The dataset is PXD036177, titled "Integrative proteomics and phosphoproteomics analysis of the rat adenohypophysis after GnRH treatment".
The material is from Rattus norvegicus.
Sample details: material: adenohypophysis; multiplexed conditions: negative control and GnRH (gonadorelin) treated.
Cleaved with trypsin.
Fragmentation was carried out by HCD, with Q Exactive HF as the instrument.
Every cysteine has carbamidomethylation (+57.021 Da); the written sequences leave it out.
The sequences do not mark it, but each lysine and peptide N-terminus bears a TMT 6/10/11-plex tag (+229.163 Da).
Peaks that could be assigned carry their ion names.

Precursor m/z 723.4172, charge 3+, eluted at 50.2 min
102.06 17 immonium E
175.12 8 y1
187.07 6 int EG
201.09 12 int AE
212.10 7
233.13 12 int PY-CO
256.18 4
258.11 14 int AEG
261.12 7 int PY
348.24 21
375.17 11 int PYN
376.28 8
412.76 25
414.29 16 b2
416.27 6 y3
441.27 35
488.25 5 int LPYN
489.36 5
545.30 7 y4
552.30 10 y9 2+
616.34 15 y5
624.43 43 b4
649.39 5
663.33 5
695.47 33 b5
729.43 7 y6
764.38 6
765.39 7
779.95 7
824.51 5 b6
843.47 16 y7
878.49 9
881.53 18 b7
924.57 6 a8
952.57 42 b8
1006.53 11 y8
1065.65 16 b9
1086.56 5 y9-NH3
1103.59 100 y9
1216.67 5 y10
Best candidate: IAPLAEGALPYNLAELQR
Estimated confidence: very strong
Elemental formula: C96[13C]4H163N24[15N]O28; Calculated monoisotopic mass: 2167.2204 Da; Organism: Rattus norvegicus; Residues whose order the peaks leave open: I1-A2, P3-L4, L16-Q17